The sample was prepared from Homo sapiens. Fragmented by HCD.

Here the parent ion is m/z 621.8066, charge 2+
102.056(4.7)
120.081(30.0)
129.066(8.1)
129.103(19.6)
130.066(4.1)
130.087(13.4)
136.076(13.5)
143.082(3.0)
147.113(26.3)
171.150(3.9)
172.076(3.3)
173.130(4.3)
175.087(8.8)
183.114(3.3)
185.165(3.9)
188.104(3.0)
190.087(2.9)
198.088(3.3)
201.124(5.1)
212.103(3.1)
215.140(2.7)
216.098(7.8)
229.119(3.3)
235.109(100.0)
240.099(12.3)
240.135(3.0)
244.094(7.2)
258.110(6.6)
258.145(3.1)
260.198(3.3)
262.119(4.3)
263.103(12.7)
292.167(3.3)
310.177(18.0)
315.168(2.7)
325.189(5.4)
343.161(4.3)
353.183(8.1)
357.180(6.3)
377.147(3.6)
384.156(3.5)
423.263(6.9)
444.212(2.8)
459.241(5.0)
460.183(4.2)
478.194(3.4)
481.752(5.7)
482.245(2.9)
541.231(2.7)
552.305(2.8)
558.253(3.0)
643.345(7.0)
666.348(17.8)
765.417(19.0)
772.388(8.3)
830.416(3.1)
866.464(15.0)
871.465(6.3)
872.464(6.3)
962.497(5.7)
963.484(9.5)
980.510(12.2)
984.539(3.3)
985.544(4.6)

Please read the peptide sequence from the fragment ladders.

Given a precursor m/z of 621.8066 and a charge of 2+, the neutral mass equals 1241.599 Da.

y ions read from the C-terminal end; the starting point is water plus a proton (19.018):
y1 147.113: +128.095 = K
y2 310.177: +163.064 = Y
y3 423.263: +113.086 = L/I
y4 552.305: +129.042 = E
y5 666.348: +114.043 = N
y6 765.417: +99.069 = V
y7 866.464: +101.047 = T
y8 980.510: +114.046 = N
What is left from the last y ion to MH+: 262.10 = a gap consistent with D + F, or M + M

Series: b; read from: N-terminus; start: a proton (1.007):
b2 263.103: +262.096 = a gap consistent with D + F, or M + M
b3 377.147: +114.044 = N
b4 478.194: +101.047 = T

These steps get as far as [gap 262.096]NTVNELYK, leaving the gaps open. Mass does not tell L from I, so L stands for either.

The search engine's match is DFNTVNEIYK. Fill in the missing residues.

262.096 Da is DF, whose residues add up to 262.095.
Whole peptide: calculated 1241.593 Da, measured 1241.599.

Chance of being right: 99%
Interpreted peaks: imm E = 102.06; imm F = 120.08; y1-H2O = 129.10; y1-NH3 = 130.09; imm Y = 136.08; y1 = 147.11; int. TV-CO = 173.13; int. TV-H2O = 183.11; int. NT-CO = 188.10; int. NT-H2O = 198.09; int. TV = 201.12; int. NT = 216.10; a2 = 235.11; int. NE = 244.09; int. FN = 262.12; b2 = 263.10; y2-H2O = 292.17; y2 = 310.18; int. NTV = 315.17; int. VNE = 343.16; int. NEI = 357.18; b3 = 377.15; y3 = 423.26; int. TVNE = 444.21; b4-H2O = 460.18; b4 = 478.19; y8-H2O(2+) = 481.75; y8-NH3(2+) = 482.25; y4 = 552.31; y5 = 666.35; y6 = 765.42; y7 = 866.46; y8-H2O = 962.50; y8-NH3 = 963.48; y8 = 980.51